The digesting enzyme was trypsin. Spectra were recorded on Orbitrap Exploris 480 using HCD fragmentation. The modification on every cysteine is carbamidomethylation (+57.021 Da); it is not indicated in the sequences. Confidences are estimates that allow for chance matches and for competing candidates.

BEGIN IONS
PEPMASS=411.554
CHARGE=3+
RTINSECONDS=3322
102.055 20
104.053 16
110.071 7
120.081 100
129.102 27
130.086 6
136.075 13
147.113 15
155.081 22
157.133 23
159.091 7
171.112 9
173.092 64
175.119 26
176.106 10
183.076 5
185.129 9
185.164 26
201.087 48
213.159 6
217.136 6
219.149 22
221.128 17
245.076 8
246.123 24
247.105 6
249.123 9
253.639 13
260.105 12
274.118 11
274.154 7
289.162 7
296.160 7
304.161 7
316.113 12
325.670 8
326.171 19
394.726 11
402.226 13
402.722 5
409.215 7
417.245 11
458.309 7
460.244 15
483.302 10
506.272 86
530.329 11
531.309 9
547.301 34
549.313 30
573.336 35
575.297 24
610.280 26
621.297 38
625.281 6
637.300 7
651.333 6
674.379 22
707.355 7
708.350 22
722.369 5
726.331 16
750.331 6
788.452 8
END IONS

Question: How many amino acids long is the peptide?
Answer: Residue count: 11.

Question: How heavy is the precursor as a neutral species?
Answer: In daltons, 1231.640, from (m/z − 1.00728) × 3.

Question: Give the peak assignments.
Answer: [(175.12, "y1+"), (547.30, "y4+"), (274.15, "y4++"), (788.45, "y7+"), (394.73, "y7++"), (460.24, "y8++"), (201.09, "b2+"), (483.30, "y4-CH4SO+"), (183.08, "b2-H2O+"), (296.16, "b3-H2O+"), (102.06, "a1+"), (173.09, "a2+"), (260.11, "internal-MGA"), (104.05, "imm M")]

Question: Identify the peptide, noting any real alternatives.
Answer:
1. EAIMGAIPM[Oxidation]KR (99%)

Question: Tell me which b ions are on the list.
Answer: b2.

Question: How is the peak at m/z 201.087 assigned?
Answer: Peak m/z 201.087 -> b2+: the first 2 residues (EA), charge 1+.